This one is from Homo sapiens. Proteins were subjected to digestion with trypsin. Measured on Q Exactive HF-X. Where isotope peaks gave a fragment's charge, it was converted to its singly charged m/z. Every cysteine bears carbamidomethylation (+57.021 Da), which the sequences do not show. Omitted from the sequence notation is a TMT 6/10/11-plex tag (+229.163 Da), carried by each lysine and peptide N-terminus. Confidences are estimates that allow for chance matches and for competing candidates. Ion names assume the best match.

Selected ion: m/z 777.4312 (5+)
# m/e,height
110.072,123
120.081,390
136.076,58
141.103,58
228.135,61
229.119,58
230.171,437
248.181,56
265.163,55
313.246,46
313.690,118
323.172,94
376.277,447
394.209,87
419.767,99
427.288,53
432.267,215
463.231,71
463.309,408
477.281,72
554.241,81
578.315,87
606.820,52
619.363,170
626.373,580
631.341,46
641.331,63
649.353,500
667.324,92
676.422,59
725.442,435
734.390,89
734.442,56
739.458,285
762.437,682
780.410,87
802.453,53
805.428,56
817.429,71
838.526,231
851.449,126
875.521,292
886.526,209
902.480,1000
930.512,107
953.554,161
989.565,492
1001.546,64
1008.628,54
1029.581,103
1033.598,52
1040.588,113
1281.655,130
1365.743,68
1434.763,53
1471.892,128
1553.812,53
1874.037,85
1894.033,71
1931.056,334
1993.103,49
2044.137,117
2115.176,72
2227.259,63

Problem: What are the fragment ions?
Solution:
ion	m/z
imm. F	120.081
int IN	228.135
cleaved tag	230.171
int PPQ	323.172
y1	376.277
y5-H2O(2+)	394.209
int PPQAC	554.241
b3	578.315
y3	619.363
b4-H2O	631.341
b4	649.353
int PPQACI	667.324
y4	734.390
a5	734.442
b5	762.437
y5	805.428
b6	875.521
y6	902.480
b7	989.565
y7	1001.546
b11-NH3	1365.743
y9	1471.892
y13	1874.037
y14	1931.056
y15	2044.137
y16	2115.176

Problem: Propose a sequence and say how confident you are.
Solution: NFSAIINPPQACILAIGASEDKLVPADNEK [0.99]